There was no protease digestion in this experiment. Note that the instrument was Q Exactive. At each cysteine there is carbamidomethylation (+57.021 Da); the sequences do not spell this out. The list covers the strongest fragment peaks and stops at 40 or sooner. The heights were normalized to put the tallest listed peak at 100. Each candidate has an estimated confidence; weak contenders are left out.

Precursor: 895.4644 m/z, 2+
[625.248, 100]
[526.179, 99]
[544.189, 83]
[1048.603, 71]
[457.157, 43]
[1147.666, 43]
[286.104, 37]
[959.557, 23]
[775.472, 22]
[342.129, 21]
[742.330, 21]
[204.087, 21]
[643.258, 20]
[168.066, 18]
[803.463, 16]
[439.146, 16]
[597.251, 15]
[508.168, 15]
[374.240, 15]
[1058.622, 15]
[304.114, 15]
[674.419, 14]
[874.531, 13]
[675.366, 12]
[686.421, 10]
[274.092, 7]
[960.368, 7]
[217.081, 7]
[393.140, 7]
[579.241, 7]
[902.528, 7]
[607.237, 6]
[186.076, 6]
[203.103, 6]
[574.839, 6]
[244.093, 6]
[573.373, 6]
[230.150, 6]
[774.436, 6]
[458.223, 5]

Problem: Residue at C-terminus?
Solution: Alanine [A].

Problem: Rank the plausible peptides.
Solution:
#1 [-17.0265]-QETDSVVSSVTTKAKGVA 99%

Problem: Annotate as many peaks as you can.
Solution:
ion	m/z
internal TT	203.103
internal TD	217.081
internal TK	230.150
internal TDS-H2O	286.104
internal TDS	304.114
b3	342.129
y4	374.240
b4-H2O	439.146
b4	457.157
b5-H2O	526.179
b5	544.189
y6	573.373
b6-H2O	625.248
b6	643.258
y7	674.419
b7	742.330
y8	775.472
y9	874.531
y11	1048.603
y12	1147.666